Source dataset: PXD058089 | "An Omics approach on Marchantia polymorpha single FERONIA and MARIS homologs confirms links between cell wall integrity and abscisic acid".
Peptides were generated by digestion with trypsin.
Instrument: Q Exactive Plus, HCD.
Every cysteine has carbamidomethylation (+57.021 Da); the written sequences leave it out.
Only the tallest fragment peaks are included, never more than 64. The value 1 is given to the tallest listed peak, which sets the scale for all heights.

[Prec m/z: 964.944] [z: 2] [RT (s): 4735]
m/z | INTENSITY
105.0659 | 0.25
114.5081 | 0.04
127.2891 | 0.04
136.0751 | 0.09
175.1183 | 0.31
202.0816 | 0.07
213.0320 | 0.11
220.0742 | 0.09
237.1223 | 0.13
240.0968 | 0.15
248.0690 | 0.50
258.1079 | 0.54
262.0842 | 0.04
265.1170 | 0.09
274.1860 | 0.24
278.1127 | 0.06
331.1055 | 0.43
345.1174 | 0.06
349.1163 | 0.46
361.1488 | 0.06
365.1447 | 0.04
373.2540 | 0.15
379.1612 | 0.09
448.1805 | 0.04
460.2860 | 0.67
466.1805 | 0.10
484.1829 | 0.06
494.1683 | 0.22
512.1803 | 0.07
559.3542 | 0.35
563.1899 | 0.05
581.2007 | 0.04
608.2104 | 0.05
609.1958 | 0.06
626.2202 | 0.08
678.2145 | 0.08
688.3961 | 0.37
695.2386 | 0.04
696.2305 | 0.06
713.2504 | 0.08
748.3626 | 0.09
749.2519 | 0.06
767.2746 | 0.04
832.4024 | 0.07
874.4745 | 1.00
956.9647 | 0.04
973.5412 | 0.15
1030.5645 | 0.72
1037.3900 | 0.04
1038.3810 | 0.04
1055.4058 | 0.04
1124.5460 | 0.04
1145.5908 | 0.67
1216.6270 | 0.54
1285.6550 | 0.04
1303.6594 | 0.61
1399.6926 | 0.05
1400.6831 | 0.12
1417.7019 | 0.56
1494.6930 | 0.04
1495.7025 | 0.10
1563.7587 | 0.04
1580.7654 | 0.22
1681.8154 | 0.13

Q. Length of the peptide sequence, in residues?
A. It has 17 residues.

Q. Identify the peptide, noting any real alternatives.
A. SCTYNSADGVWEVSVVR, 99%

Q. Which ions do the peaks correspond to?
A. 136.0751 -> Y immonium | 175.1183 -> y1 | 202.0816 -> internal NS | 220.0742 -> a2 | 237.1223 -> internal TY-CO | 248.0690 -> b2 | 262.0842 -> internal CT | 265.1170 -> internal TY | 274.1860 -> y2 | 278.1127 -> internal YN | 331.1055 -> b3-H2O | 349.1163 -> b3 | 361.1488 -> internal TYN-H2O | 365.1447 -> internal YNS | 373.2540 -> y3 | 379.1612 -> internal TYN | 460.2860 -> y4 | 484.1829 -> a4 | 494.1683 -> b4-H2O | 512.1803 -> b4 | 559.3542 -> y5 | 608.2104 -> b5-H2O | 609.1958 -> b5-NH3 | 626.2202 -> b5 | 688.3961 -> y6 | 695.2386 -> b6-H2O | 696.2305 -> b6-NH3 | 713.2504 -> b6 | 832.4024 -> y15-H2O++ | 874.4745 -> y7 | 973.5412 -> y8 | 1030.5645 -> y9 | 1037.3900 -> b10-H2O | 1038.3810 -> b10-NH3 | 1055.4058 -> b10 | 1145.5908 -> y10 | 1216.6270 -> y11 | 1285.6550 -> y12-H2O | 1303.6594 -> y12 | 1399.6926 -> y13-H2O | 1400.6831 -> y13-NH3 | 1417.7019 -> y13 | 1580.7654 -> y14 | 1681.8154 -> y15

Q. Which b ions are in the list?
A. b2, b3, b4, b5, b6 and b10.

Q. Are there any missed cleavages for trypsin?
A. Count: 0.